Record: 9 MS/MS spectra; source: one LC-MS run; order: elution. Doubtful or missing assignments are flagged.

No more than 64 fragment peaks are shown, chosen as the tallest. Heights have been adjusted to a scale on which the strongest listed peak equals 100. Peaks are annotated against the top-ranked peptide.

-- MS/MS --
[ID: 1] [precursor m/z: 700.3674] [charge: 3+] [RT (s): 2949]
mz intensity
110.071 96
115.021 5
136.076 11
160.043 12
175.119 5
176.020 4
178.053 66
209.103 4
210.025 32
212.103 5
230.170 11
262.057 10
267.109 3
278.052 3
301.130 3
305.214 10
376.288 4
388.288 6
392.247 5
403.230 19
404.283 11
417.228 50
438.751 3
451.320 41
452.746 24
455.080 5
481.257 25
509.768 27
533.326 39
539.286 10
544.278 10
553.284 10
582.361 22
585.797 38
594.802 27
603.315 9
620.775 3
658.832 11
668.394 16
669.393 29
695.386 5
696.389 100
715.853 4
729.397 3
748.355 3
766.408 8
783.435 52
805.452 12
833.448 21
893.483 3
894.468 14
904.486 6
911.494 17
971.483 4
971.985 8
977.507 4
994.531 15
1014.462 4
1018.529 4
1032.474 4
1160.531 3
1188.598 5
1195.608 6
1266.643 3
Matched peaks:
- 451.320: y1 +K[TMTpro]
- 582.361: y2 +M
- 669.393: y3 +S
- 783.435: y4 +N
- 911.494: y5 +Q
- 994.531: y6 +T[Dehydrated]
- 1195.608: y9 +GGS
- 1266.643: y10 +A
- 404.283: b1 +[TMTpro]-V
- 533.326: b2 +E
- 696.389: b3 +Y
- 833.448: b4 +H
- 417.228: b4 2+
- 904.486: b5 +A
- 452.746: b5 2+
- 481.257: b6 2+ +G
- 1018.529: b7 +G
- 509.768: b7 2+
- 553.284: b8 2+ +S
- 1188.598: b9 +T[Dehydrated]
- 594.802: b9 2+
- 658.832: b10 2+ +Q
- 715.853: b11 2+ +N
- 766.408: y4-NH3
- 893.483: y5-H2O
- 894.468: y5-NH3
- 977.507: y6-NH3
- 544.278: b8-H2O 2+
- 585.797: b9-H2O 2+
- 376.288: a1
- 668.394: a3
- 805.452: a4
- 209.103: internal-HA
- 212.103: internal-T[Dehydrated]Q
- 301.130: internal-YH
- 110.071: Imm-H
- 136.076: Imm-Y
- 305.214: cleaved tag
Peptide: [TMTpro]-VEYHAGGST[Dehydrated]QNSMK[TMTpro] (confidence 0.90)
Bonds covered: 13 of 13

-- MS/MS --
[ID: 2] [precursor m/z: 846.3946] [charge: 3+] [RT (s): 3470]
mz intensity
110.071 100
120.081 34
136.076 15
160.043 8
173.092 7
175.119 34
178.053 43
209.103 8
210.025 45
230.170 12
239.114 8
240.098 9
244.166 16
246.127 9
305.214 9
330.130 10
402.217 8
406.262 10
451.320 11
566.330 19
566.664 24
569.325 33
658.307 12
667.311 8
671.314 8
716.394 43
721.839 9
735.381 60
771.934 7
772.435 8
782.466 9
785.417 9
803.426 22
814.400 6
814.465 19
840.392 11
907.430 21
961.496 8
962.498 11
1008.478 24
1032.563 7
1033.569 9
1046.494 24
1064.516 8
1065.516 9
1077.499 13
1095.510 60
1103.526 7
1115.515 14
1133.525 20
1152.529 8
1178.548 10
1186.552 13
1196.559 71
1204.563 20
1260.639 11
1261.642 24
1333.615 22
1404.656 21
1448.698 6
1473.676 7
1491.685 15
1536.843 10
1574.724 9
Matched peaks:
- 175.119: y1 +R
- 735.381: y7
- 907.430: y9 +GD
- 1008.478: y10 +T
- 1095.510: y11 +S
- 1196.559: y12 +T
- 1333.615: y13 +H
- 667.311: y13 2+
- 1404.656: y14 +A
- 1491.685: y15 +S
- 1574.724: y16 +T[Dehydrated]
- 406.262: b1 +[TMTpro]-T
- 569.325: b2 +Y
- 716.394: b3 +F
- 803.426: b4 +S
- 1046.494: b6 +C[Carbamidomethyl]T[Dehydrated]
- 1133.525: b7 +S
- 1204.563: b8 +A
- 671.314: b9 2+ +H
- 721.839: b10 2+ +T
- 1077.499: y11-H2O
- 1178.548: y12-H2O
- 658.307: y13-H2O 2+
- 1473.676: y15-H2O
- 785.417: b4-H2O
- 1115.515: b7-H2O
- 1186.552: b8-H2O
- 840.392: parent-H2O 3+
- 173.092: internal-TA
- 209.103: internal-AH
- 239.114: internal-HT
- 110.071: Imm-H
- 120.081: Imm-F
- 136.076: Imm-Y
- 305.214: cleaved tag
Peptide: [TMTpro]-TYFSC[Carbamidomethyl]T[Dehydrated]SAHTSTGDGTAMVTR (confidence 0.85)
Bonds covered: 14 of 20

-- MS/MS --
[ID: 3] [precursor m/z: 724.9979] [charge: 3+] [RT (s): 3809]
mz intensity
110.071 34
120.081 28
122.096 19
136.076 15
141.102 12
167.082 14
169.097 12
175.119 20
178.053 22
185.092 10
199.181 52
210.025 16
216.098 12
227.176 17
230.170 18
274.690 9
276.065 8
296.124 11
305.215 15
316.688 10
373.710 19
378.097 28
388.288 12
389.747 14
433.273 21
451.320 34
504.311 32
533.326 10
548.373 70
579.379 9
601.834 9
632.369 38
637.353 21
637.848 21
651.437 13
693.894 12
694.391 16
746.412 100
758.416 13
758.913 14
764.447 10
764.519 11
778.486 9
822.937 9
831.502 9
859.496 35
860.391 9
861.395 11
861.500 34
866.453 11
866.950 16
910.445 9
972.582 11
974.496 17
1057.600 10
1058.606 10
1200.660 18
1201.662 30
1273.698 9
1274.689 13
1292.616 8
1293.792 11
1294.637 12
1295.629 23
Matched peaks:
- 451.320: y1 +K[TMTpro]
- 548.373: y2 +P
- 274.690: y2 2+
- 764.447: y4 +SE
- 861.500: y5 +P
- 378.097: b3 +DDM[Oxidation]
- 120.081: Imm-F
- 305.215: cleaved tag
Peptide: DDM[Oxidation]IFEDC[Carbamidomethyl]GNVPSEPK[TMTpro] (confidence 0.75)

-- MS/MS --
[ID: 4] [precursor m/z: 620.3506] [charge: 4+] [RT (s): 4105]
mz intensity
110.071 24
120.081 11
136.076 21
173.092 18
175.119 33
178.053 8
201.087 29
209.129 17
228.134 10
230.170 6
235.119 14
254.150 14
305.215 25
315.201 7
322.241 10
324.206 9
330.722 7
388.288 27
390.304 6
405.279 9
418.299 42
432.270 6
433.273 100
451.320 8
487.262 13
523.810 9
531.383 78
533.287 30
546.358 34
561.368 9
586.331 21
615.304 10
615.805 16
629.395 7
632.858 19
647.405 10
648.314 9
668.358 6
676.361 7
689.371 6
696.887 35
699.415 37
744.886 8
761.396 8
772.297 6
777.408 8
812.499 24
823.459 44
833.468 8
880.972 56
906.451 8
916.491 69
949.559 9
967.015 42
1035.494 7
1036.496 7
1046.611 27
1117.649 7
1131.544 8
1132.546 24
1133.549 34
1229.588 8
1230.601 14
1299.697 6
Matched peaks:
- 175.119: y1 +R
- 487.262: y5
- 586.331: y6 +V
- 699.415: y7 +I
- 812.499: y8 +I
- 949.559: y9 +H
- 1046.611: y10 +P
- 523.810: y10 2+
- 1117.649: y11 +A
- 689.371: y13 2+ +ME
- 201.087: b2 +AE
- 744.886: y14-NH3 2+
- 173.092: a2
- 110.071: Imm-H
- 305.215: cleaved tag
Peptide: AEVQK[TMTpro]LQMEAPHIIVGTPGR (confidence 0.99)
Bonds covered: 10 of 19

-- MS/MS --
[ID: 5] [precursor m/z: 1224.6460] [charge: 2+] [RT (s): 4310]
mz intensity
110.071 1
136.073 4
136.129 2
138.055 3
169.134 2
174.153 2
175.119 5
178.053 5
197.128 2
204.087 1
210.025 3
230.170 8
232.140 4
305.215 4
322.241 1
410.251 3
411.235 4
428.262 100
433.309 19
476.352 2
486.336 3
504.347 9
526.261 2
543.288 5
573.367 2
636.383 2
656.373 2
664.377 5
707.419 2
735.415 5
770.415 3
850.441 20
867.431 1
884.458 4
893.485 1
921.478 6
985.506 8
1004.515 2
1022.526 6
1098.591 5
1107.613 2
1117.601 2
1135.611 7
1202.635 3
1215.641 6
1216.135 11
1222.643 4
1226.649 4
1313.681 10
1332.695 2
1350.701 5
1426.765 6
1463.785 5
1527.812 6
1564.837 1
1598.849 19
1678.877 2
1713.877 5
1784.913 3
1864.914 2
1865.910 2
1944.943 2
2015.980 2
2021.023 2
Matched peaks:
- 175.119: y1 +R
- 232.140: y2 +G
- 428.262: y4 +PV
- 543.288: y5 +D
- 656.373: y6 +I
- 770.415: y7 +N
- 884.458: y8 +N
- 985.506: y9 +T
- 1098.591: y10 +I
- 1226.649: y11 +Q
- 1313.681: y12 +S
- 1426.765: y13 +L
- 1527.812: y14 +T
- 1598.849: y15 +A
- 1713.877: y16 +D
- 1784.913: y17 +A
- 1944.943: y18 +C[Carbamidomethyl]
- 2015.980: y19 +A
- 504.347: b2 +K[TMTpro]A
- 664.377: b3 +C[Carbamidomethyl]
- 735.415: b4 +A
- 850.441: b5 +D
- 921.478: b6 +A
- 1022.526: b7 +T
- 1135.611: b8 +L
- 1222.643: b9 +S
- 1350.701: b10 +Q
- 1463.785: b11 +I
- 1564.837: b12 +T
- 1678.877: b13 +N
- 2021.023: b16 +NID
- 410.251: y4-H2O
- 411.235: y4-NH3
- 526.261: y5-NH3
- 867.431: y8-NH3
- 486.336: b2-H2O
- 1004.515: b7-H2O
- 1117.601: b8-H2O
- 1332.695: b10-H2O
- 476.352: a2
- 636.383: a3
- 707.419: a4
- 893.485: a6
- 1107.613: a8
- 1215.641: parent-H2O 2+
- 1216.135: parent-NH3 2+
- 169.134: internal-PV-CO
- 197.128: internal-PV
- 305.215: cleaved tag
Peptide: K[TMTpro]AC[Carbamidomethyl]ADATLSQITNNIDPVGR (confidence 0.98)
Bonds covered: 18 of 19

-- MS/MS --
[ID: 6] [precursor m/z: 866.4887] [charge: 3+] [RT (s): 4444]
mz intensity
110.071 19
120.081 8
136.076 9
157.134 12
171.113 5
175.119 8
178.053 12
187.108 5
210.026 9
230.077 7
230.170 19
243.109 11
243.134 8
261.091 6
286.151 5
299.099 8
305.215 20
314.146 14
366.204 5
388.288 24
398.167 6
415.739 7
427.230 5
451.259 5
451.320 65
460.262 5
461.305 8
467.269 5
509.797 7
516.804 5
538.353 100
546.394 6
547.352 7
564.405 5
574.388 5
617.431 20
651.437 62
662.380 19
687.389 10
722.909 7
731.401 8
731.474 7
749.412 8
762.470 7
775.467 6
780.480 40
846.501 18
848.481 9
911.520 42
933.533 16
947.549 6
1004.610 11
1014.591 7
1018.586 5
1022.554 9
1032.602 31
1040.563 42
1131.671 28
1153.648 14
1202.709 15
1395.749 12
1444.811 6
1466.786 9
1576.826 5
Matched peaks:
- 451.320: y1 +K[TMTpro]
- 538.353: y2 +S
- 651.437: y3 +L
- 780.480: y4 +E
- 911.520: y5 +M
- 1040.563: y6 +E
- 1153.648: y7 +I
- 1395.749: y11
- 1466.786: y12 +A
- 617.431: b3 +AIK[TMTpro]
- 731.474: b4 +N
- 846.501: b5 +D
- 933.533: b6 +S
- 467.269: b6 2+
- 1032.602: b7 +V
- 516.804: b7 2+
- 1131.671: b8 +V
- 1202.709: b9 +A
- 687.389: b12 2+ +GGG
- 1444.811: b13 +A
- 722.909: b13 2+
- 762.470: y4-H2O
- 1022.554: y6-H2O
- 1014.591: b7-H2O
- 157.134: a2
- 1004.610: a7
- 171.113: internal-VA
- 187.108: internal-SV
- 230.077: internal-ND
- 243.109: internal-AGGG
- 243.134: internal-IE
- 261.091: internal-EM
- 546.394: internal-IK[TMTpro]
- 547.352: internal-K[TMTpro]N
- 662.380: internal-K[TMTpro]ND
- 749.412: internal-K[TMTpro]NDS
- 775.467: internal-IK[TMTpro]ND
- 305.215: cleaved tag
Peptide: AIK[TMTpro]NDSVVAGGGAIEMELSK[TMTpro] (confidence 0.99)
Bonds covered: 15 of 19

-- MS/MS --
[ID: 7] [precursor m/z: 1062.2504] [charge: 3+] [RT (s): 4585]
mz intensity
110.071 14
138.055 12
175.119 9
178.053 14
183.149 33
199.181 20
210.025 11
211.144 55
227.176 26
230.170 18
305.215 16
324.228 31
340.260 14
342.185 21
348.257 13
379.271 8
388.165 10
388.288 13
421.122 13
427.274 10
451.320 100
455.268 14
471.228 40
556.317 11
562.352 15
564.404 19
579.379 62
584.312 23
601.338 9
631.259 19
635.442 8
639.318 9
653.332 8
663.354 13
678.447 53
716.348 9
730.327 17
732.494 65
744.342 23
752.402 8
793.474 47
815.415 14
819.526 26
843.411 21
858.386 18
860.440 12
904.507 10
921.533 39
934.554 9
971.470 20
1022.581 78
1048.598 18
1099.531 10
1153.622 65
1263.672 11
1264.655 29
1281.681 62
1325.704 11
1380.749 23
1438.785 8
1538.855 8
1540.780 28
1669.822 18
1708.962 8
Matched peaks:
- 451.320: y1 +K[TMTpro]
- 564.404: y2 +L
- 635.442: y3 +A
- 732.494: y4 +P
- 819.526: y5 +S
- 934.554: y6 +D
- 1048.598: y7 +N
- 227.176: b2 +LI
- 340.260: b3 +I
- 1325.704: b12
- 663.354: b12 2+
- 1438.785: b13 +I
- 199.181: a2
- 305.215: cleaved tag
Peptide: LIIVEGC[Carbamidomethyl]QRQGAIVAVTGDGVNDSPALK[TMTpro] (confidence 0.90)
Bonds covered: 11 of 27

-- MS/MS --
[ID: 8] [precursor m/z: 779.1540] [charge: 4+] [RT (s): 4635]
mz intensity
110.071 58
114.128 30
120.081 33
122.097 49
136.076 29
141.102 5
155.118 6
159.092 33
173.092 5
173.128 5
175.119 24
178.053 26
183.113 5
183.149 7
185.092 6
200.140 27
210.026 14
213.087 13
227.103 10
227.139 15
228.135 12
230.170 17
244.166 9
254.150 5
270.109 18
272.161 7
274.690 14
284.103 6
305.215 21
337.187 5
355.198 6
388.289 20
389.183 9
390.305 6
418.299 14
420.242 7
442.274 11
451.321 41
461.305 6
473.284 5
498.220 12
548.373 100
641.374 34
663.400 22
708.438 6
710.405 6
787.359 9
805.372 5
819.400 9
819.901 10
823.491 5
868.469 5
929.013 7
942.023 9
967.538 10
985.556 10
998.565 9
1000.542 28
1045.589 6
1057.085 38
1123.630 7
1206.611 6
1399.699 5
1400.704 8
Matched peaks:
- 451.321: y1 +K[TMTpro]
- 548.373: y2 +P
- 274.690: y2 2+
- 663.400: y3 +D
- 1045.589: y7
- 708.438: b4
- 868.469: b5 +C[Carbamidomethyl]
- 967.538: b6 +V
- 1123.630: b8 +GV
- 819.400: b14-H2O 2+
- 270.109: internal-PDG
- 498.220: internal-PDGID
- 120.081: Imm-F
- 159.092: Imm-W
- 305.215: cleaved tag
- 819.901: b14-H2O 2+ isotope
Peptide: FGAK[TMTpro]C[Carbamidomethyl]VGVGESDGSIWNPDGIDPK[TMTpro] (confidence 0.90)
Bonds covered: 8 of 23

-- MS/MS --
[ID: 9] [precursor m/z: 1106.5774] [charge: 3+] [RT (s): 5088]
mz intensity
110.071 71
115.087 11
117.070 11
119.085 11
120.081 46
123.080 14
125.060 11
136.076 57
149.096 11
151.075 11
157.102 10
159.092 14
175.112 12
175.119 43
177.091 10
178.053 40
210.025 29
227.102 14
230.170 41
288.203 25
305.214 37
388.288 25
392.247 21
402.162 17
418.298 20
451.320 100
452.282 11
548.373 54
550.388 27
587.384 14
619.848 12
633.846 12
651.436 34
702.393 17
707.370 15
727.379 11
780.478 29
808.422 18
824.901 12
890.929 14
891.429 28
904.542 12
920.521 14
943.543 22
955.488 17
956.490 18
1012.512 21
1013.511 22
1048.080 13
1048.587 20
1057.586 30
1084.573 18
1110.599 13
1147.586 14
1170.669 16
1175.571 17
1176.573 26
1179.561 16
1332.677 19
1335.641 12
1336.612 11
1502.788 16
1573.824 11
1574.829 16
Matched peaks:
- 451.320: y1 +K[TMTpro]
- 550.388: y2 +V
- 651.436: y3 +T
- 780.478: y4 +E
- 943.543: y5 +Y
- 1057.586: y6 +N
- 1170.669: y7 +L
- 920.521: b5
- 824.901: b13 2+
- 136.076: Imm-Y
- 305.214: cleaved tag
Peptide: IEMNK[TMTpro]ADNDAGNAAIDSLLNYETVK[TMTpro] (confidence 0.90)
Bonds covered: 9 of 24

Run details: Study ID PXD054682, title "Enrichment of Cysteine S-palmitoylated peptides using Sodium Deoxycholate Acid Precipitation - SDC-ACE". Organisms in this study: Acyrthosiphon pisum and Mus musculus. Recorded for this sample: material: tissue membrane protein fraction (pooled TMT mix of six tissues); tmt channels: kidney, heart, brain, liver, brown adipose tissue, white adipose tissue (2 replicates each), tissue mixture; extract: SDC-ACE enriched de-palmitoylated peptides; method: TMTpro labelling, high pH RP fractionation, Orbitrap Exploris 480, HCD; fraction: high pH fraction 04. Cleaved with trypsin. Fragmentation mode: HCD.